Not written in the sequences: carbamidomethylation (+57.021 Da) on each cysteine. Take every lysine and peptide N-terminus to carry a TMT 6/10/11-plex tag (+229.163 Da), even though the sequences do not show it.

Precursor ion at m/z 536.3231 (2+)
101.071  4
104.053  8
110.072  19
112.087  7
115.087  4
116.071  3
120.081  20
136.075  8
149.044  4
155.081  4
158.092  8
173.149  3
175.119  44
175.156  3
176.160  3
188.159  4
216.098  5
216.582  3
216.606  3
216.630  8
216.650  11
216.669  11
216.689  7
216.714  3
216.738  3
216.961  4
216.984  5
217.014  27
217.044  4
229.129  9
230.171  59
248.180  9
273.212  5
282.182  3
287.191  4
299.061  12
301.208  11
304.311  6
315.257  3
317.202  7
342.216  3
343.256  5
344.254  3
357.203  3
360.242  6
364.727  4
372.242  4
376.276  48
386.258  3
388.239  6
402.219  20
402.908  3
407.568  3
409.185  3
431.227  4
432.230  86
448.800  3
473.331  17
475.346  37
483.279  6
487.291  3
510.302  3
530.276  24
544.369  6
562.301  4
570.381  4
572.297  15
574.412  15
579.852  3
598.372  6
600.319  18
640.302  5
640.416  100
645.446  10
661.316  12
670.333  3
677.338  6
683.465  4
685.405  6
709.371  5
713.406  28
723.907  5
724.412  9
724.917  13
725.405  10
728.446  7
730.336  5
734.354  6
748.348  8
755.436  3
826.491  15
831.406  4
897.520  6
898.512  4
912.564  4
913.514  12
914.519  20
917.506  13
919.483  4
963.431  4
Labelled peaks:
mz,ion
175.119,y1
640.416,y6
755.436,y7
317.202,b1
432.230,b2
600.319,b4
713.406,b5
826.491,b6
897.520,b7
158.092,y1-NH3
229.129,y2-NH3
342.216,y3-NH3
685.405,a5
282.182,PAL internal
112.087,R-NH3 immonium
230.171,cleaved tag
ID: SDPALLAR, 0.98
Monoisotopic mass: 1070.6287 Da | Precursor mass error: +2.7 ppm | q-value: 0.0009 | Protein: Intraflagellar transport protein 140 homolog (Ift140, F1LY69) | Location: 1122-1129 | Neutral mass: 1070.632 Da

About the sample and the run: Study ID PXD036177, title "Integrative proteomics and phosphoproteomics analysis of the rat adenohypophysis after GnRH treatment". This one is from Rattus norvegicus. Peptides were produced with trypsin as the protease. For these measurements the instrument was Q Exactive HF and fragmentation was done by HCD.